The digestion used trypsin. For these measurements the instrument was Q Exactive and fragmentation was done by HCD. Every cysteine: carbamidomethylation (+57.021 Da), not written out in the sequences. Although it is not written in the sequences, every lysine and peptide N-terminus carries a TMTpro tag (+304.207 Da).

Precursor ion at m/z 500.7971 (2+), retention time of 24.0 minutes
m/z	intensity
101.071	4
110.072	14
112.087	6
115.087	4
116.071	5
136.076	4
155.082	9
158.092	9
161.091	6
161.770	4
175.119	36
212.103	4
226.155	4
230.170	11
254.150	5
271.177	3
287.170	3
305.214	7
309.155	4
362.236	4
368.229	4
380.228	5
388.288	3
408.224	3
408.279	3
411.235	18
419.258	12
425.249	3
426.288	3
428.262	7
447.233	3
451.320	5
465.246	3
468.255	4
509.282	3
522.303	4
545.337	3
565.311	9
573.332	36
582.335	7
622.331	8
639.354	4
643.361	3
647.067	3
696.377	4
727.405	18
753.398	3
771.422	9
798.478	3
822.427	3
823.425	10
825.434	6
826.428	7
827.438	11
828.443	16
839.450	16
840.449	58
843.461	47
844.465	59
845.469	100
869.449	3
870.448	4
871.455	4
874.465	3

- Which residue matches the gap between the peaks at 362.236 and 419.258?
  For a gap of 57.022, the match is glycine (G), with residue mass 57.021.

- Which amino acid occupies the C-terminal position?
  R = arginine.

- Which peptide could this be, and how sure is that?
  - GGPGPGVR | 0.98

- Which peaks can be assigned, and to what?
  y1+ 175.119; y4+ 428.262; y6+ 582.335; y7+ 639.354; b1+ 362.236; b2+ 419.258; b4+ 573.332; b6+ 727.405; y1-NH3+ 158.092; y4-NH3+ 411.235; y5-NH3+ 468.255; y6-NH3+ 565.311; y7-NH3+ 622.331; a4+ 545.337; internal GPG 212.103; internal PGV 254.150; internal GPGP 309.155; internal PGPGV 408.224; imm. R-NH3 112.087; intact tag 305.214

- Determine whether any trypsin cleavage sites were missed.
  None.

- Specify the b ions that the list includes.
  b1, b2, b4 and b6.